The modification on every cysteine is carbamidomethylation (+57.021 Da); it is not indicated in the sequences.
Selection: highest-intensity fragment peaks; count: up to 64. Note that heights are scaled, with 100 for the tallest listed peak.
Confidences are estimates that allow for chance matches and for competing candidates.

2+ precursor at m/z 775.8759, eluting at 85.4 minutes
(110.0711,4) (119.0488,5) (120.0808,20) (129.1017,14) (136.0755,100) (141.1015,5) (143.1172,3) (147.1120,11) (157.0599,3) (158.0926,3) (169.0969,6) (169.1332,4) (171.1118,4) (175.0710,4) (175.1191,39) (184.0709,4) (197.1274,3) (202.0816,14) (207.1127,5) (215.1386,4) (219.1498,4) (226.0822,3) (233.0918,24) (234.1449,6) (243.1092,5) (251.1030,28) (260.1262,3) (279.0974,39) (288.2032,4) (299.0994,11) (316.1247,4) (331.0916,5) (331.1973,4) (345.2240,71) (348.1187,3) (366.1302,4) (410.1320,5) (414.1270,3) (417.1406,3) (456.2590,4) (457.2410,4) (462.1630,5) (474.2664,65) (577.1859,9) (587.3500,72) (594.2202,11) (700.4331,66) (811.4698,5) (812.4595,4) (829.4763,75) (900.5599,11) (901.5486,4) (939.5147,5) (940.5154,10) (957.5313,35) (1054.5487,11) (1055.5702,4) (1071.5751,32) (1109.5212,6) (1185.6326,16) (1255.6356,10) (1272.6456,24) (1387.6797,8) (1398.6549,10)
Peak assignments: y1 +R (175.12), y2 +I (288.20), y3 +G (345.22), y4 +E (474.27), y5 +L (587.35), y6 +L (700.43), y7 +E (829.48), y8 +Q (957.53), y9 +N (1071.58), y10 +N (1185.63), y11 +S (1272.65), y12 +D (1387.68), b2 +YD (279.10), b3 +S (366.13), b5 +NN (594.22), y1-NH3 (158.09), y4-H2O (456.26), y4-NH3 (457.24), y7-H2O (811.47), y7-NH3 (812.46), y8-H2O (939.51), y8-NH3 (940.52), y9-NH3 (1054.55), y11-NH3 (1255.64), b3-H2O (348.12), b4-H2O (462.16), b5-NH3 (577.19), a2 (251.10), int(GI-CO) (143.12), int(GI) (171.11), int(SN-H2O) (184.07), int(SN) (202.08), int(NQ) (243.11), int(SNN) (316.12), immonium Y (136.08)
Proposed sequence: YDSNNQELLEGIR
How sure: 0.99
Mods: none | Molecular formula: C65H103N19O25 | Theoretical neutral mass: 1549.7372 Da | Share of listed intensity explained: 80% | Bond coverage: 12 of 12 | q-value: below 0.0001

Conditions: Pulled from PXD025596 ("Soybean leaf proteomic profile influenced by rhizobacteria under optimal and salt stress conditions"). Origin (species): Glycine max. Leaf protein extracted with a plant total protein kit after methanol/acetone washes, tryptic digestion, shotgun LC-MS/MS on Orbitrap, Mascot search against soybean RefSeq. The sample: material: leaf; setting: growth chamber, vermiculite; time: 28 days after planting. The peptides come from proteins digested with trypsin. Tandem mass spectra were obtained on Q Exactive HF.